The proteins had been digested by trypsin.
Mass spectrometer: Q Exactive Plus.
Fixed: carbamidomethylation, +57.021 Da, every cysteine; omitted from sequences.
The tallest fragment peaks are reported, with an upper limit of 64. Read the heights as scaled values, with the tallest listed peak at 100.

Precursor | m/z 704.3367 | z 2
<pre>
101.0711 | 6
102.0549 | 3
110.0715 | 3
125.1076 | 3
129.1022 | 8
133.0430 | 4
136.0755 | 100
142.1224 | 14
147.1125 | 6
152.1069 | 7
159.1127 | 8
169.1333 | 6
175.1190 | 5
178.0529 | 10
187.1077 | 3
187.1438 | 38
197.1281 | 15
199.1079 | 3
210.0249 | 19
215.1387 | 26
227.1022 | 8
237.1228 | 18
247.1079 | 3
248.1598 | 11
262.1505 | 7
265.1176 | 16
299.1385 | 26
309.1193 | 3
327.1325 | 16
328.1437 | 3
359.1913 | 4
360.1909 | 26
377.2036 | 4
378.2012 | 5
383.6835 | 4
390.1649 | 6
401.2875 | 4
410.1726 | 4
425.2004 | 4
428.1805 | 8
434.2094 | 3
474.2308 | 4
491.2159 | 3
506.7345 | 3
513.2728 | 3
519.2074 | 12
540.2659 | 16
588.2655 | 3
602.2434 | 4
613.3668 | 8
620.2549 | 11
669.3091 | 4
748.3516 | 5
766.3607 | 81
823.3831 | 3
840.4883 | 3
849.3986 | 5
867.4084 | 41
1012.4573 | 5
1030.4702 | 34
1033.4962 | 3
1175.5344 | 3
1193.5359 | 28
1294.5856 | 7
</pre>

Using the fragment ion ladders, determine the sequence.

Precursor record: m/z 704.3367 | charge 2+ | neutral mass 1406.659 Da.

With water plus a proton (19.018) as the starting point, the y ladder from the C-terminus reads:
y1 147.1125: +128.0947 = K
y2 248.1598: +101.0473 = T
y3 377.2036: +129.0438 = E
y4 540.2659: +163.0623 = Y
y5 669.3091: +129.0432 = E
y6 766.3607: +97.0516 = P
y7 867.4084: +101.0477 = T
y8 1030.4702: +163.0618 = Y
y9 1193.5359: +163.0657 = Y
y10 1294.5856: +101.0497 = T
Between the last y ion and the whole peptide (MH+): 113.08 = L/I

b ions read from the N-terminal end; the starting point is a proton (1.007):
b2 215.1387: +214.1314 = maybe L/I + T; order not shown
b3 378.2012: +163.0625 = Y

The peptide LTYYTPEYETK is the match, with a theoretical mass of 1406.661 Da. The masses do not tell L from I, so that choice is not read from the ladders.

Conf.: 99%
Marked peaks: immonium E at 102.0549 | y1-H2O+ at 129.1022 | immonium Y at 136.0755 | y1+ at 147.1125 | a2+ at 187.1438 | b2-H2O+ at 197.1281 | int TP at 199.1079 | b2+ at 215.1387 | int PE at 227.1022 | int TY-CO at 237.1228 | int TY-H2O at 247.1079 | y2+ at 248.1598 | int TY at 265.1176 | int YY-CO at 299.1385 | int YY at 327.1325 | y3-H2O+ at 359.1913 | b3-H2O+ at 360.1909 | y3+ at 377.2036 | b3+ at 378.2012 | y6++ at 383.6835 | int PEY at 390.1649 | int TYY-H2O at 410.1726 | y7-H2O++ at 425.2004 | int TYY at 428.1805 | y7++ at 434.2094 | int YTPE at 491.2159 | y8-H2O++ at 506.7345 | int PEYE at 519.2074 | y4+ at 540.2659 | y9-H2O++ at 588.2655 | int PEYET at 620.2549 | y5+ at 669.3091 | y6-H2O+ at 748.3516 | y6+ at 766.3607 | y7-H2O+ at 849.3986 | y7+ at 867.4084 | y8-H2O+ at 1012.4573 | y8+ at 1030.4702 | y9-H2O+ at 1175.5344 | y9+ at 1193.5359 | y10+ at 1294.5856